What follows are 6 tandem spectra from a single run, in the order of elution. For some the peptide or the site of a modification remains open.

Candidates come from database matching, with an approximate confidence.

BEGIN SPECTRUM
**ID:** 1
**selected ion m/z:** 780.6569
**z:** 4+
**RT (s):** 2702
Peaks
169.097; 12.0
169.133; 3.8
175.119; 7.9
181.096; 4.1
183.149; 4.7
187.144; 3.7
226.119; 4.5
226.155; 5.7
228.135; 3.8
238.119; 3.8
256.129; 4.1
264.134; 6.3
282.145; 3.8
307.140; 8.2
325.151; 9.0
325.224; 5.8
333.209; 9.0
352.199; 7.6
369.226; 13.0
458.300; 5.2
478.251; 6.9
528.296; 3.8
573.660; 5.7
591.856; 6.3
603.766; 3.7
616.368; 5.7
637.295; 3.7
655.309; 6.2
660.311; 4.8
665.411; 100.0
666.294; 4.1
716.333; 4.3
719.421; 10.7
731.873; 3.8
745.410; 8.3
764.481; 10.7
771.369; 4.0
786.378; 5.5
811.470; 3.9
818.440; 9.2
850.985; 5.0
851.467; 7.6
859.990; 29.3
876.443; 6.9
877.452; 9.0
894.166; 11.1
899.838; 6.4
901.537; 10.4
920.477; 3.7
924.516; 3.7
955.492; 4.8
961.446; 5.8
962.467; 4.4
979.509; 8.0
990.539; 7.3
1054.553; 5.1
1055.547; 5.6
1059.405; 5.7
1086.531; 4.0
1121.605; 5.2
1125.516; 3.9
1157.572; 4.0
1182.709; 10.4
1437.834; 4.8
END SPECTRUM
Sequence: PASS[Phospho]PPSQSASPVKPPSPGTPALHVPAKPPR
Conf.: 55%
Not ruled out: PASSPPSQSAS[Phospho]PVKPPSPGTPALHVPAKPPR (15%); PASSPPSQS[Phospho]ASPVKPPSPGTPALHVPAKPPR (10%); PASSPPS[Phospho]QSASPVKPPSPGTPALHVPAKPPR (5%)
The fragments leave the site open.
Protein match: Caskin-1 (Caskin1, Q6P9K8); Measured neutral mass: 3118.598 Da
Explained peaks for the first candidate:
169.097,b2
175.119,y1
226.155,int. KP
228.135,a3
238.119,b3-H2O
256.129,b3
264.134,int. PPS-H2O
282.145,int. PPS
325.151,b4-H3PO4
325.224,int. PVK
333.209,y6^2+
352.199,y3-NH3
369.226,y3
573.660,y17^3+
591.856,y11^2+
616.368,y18^3+
665.411,y6
719.421,y14^2+
764.481,y7
811.470,y16^2+
850.985,y17-H2O^2+
851.467,y17-NH3^2+
859.990,y17^2+
899.838,y27^3+
901.537,y8
920.477,b20-H3PO4^2+
955.492,y28^3+
1059.405,b11-H2O
1182.709,y11
1437.834,y14

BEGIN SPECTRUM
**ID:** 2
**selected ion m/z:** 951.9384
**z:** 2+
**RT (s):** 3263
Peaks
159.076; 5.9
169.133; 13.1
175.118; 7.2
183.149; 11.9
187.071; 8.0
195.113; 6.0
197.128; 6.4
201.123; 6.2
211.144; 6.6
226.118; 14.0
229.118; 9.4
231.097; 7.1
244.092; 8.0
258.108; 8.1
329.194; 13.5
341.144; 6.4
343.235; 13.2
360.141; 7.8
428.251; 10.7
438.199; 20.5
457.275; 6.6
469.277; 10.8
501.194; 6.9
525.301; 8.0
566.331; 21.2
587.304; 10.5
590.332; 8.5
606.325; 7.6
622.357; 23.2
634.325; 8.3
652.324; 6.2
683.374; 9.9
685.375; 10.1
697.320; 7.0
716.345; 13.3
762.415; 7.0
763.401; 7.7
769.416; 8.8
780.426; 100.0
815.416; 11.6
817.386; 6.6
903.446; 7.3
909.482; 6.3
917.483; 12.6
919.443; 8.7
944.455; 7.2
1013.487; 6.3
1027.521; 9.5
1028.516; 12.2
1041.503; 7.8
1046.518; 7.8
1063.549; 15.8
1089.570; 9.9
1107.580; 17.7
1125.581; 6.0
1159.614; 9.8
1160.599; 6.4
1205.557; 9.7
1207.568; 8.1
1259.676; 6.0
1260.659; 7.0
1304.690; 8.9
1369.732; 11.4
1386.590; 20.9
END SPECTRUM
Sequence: AGEQDPVPTPAELTS[Phospho]PGR via the M+1 peak
Conf.: 75%
Not ruled out: AGEQDPVPTPAELT[Phospho]SPGR via the M+1 peak (10%); none of these (15%)
The fragments leave the site open.
Protein match: Sorbin and SH3 domain-containing protein 1 (Sorbs1, Q62417); Measured neutral mass: 1901.862 Da (M+1 peak)
Explained peaks for the first candidate:
175.118,y1
258.108,b3
329.194,y3
501.194,b5
697.320,b7
909.482,y9-H3PO4
1107.580,y11-H3PO4
1205.557,y11

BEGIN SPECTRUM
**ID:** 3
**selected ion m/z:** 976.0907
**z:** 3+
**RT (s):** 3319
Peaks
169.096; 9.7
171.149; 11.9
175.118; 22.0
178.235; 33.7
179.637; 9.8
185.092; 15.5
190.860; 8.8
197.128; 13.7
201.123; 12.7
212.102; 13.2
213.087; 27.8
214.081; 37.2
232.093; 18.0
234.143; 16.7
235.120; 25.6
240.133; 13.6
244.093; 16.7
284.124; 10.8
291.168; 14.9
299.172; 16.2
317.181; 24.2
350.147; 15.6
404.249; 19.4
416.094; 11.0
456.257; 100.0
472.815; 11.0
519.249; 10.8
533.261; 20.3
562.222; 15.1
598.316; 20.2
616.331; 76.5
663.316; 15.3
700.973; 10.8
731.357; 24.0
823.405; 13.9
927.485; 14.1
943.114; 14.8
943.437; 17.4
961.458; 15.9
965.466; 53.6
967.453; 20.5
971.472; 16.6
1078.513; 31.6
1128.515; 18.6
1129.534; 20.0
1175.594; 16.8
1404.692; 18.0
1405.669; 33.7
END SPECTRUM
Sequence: SSGLQT[Phospho]PEC[Carbamidomethyl]LSREGS[Phospho]PIPHDPDLGSK via the M+2 peak
Conf.: 55%
Not ruled out: SSGLQT[Phospho]PEC[Carbamidomethyl]LS[Phospho]REGSPIPHDPDLGSK via the M+2 peak (10%); SSGLQTPEC[Carbamidomethyl]LS[Phospho]REGS[Phospho]PIPHDPDLGSK via the M+2 peak (10%); none of these (25%)
The fragments leave the site open.
Measured neutral mass: 2925.250 Da (M+2 peak)
Explained peaks for the first candidate:
214.081,b3-H2O
232.093,b3
234.143,y2
291.168,y3
299.172,int. GLQ
350.147,int. PHD
404.249,y4
562.222,int. PHDPD
598.316,y6-H2O
616.331,y6
731.357,y7
965.466,y9
1175.594,y11

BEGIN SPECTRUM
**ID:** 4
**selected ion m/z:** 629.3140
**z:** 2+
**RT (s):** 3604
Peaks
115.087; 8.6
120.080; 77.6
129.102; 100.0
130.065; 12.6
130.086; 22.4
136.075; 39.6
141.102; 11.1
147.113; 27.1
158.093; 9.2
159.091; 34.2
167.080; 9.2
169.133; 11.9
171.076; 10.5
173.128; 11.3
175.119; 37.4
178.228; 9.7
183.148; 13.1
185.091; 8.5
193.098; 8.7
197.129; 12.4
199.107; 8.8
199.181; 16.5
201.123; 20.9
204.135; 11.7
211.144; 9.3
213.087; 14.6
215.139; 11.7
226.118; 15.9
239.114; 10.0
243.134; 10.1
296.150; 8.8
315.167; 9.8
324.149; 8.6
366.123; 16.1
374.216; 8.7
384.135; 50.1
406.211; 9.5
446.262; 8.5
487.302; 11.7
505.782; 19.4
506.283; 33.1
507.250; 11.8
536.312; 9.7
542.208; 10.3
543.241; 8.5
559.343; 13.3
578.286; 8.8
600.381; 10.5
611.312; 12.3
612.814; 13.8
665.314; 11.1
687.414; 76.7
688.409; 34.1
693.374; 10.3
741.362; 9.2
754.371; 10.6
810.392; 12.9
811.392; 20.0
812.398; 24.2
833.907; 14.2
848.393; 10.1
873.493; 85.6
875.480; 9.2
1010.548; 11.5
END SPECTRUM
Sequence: DMHWSLLAQR via the M+1 peak
Conf.: 99%
Not ruled out: n/a
Share of listed intensity explained: 33%; Protein match: Disco-interacting protein 2 homolog A (Dip2a, Q8BWT5); Measured neutral mass: 1256.613 Da (M+1 peak)
Explained peaks:
158.093,y1-NH3
159.091,imm W
175.119,y1
366.123,b3-H2O
374.216,y3
384.135,b3
487.302,y4
505.782,y8^2+
506.283,y8^2+ M+1
600.381,y5
687.414,y6
873.493,y7
1010.548,y8

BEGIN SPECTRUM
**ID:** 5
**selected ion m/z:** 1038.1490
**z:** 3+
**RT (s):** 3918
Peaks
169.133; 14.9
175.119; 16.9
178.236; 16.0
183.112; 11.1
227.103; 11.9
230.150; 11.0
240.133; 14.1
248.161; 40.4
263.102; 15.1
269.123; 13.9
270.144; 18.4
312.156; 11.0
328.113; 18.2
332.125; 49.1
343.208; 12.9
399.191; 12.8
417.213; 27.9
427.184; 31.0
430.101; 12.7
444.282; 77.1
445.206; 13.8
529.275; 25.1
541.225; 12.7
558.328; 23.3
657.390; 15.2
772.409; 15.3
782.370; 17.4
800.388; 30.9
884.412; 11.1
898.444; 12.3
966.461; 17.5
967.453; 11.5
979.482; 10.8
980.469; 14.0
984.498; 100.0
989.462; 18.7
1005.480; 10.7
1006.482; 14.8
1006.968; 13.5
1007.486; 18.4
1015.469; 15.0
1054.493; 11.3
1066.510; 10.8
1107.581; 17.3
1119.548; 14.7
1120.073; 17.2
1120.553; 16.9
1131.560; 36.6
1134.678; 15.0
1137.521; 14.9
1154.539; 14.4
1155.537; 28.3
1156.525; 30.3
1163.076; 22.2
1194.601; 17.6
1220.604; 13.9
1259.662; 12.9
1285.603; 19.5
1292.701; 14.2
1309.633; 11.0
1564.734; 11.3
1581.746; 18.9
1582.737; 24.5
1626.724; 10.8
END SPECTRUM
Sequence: FDS[Phospho]LEDSPEEREPLQKFPDDVNPVTK via the M+1 peak
Conf.: 99%
Not ruled out: n/a
Share of listed intensity explained: 45%; Protein match: Succinate dehydrogenase assembly factor 4, mitochondrial (Sdhaf4, Q8BTE0); Measured neutral mass: 3111.425 Da (M+1 peak)
Explained peaks:
230.150,y2-H2O
248.161,y2
263.102,b2
328.113,int. PDD
332.125,b3-H3PO4
427.184,int. PDDV
430.101,b3
444.282,y4
445.206,b4-H3PO4
541.225,int. PDDVN
558.328,y5
657.390,y6
772.409,y7
984.498,y9
1015.469,b17-H3PO4^2+
1131.560,y10
1163.076,y20^2+
1220.604,y21^2+
1259.662,y11
1285.603,b22-H3PO4^2+
1626.724,b14-H3PO4

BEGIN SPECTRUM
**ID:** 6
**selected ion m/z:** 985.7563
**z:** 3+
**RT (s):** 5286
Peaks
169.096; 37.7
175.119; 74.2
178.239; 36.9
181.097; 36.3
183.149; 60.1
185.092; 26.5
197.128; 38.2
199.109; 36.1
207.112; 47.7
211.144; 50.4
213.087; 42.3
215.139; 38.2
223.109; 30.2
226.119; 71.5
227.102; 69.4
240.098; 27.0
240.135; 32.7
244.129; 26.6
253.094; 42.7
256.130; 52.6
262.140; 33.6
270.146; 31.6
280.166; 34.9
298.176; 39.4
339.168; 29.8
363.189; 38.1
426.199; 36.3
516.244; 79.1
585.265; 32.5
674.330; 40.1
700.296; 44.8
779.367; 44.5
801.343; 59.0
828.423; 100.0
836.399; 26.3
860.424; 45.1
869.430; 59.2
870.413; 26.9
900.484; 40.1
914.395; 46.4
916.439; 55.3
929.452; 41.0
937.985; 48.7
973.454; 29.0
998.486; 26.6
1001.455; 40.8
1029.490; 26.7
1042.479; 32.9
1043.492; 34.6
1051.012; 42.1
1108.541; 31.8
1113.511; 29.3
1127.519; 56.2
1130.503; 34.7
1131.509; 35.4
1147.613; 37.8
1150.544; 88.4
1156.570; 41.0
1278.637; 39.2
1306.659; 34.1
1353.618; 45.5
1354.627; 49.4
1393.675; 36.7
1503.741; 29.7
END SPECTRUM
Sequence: KTTLYFDEEPELEMESLTDS[Phospho]PEDR via the M+1 peak
Conf.: 90%
Not ruled out: n/a
Share of listed intensity explained: 23%; Protein match: Protein piccolo (Pclo, Q9QYX7); Measured neutral mass: 2954.247 Da (M+1 peak)
Explained peaks:
175.119,y1
516.244,y4
585.265,y5-H3PO4
700.296,y6-H3PO4
801.343,y7-H3PO4
869.430,b7
998.486,b8
1001.455,y9-H3PO4
1127.519,b9
1130.503,y10-H3PO4
1131.509,y10-H3PO4 M+1
1353.618,b11
1354.627,b11 M+1

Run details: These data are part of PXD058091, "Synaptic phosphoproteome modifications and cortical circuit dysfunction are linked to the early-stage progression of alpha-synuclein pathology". This sample is of Mus musculus origin. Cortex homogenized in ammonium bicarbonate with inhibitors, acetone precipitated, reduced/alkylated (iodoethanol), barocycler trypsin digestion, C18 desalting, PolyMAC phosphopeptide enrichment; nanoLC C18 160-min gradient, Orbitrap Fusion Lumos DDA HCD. Sample details: strain: C57; material: sensorimotor cortex homogenate; treatment: alpha-synuclein preformed fibrils; time: 3 months post-injection; extract: phosphopeptide enrichment (PolyMAC). The digestion used trypsin. Spectra were acquired by HCD fragmentation; the instrument was Orbitrap Fusion Lumos.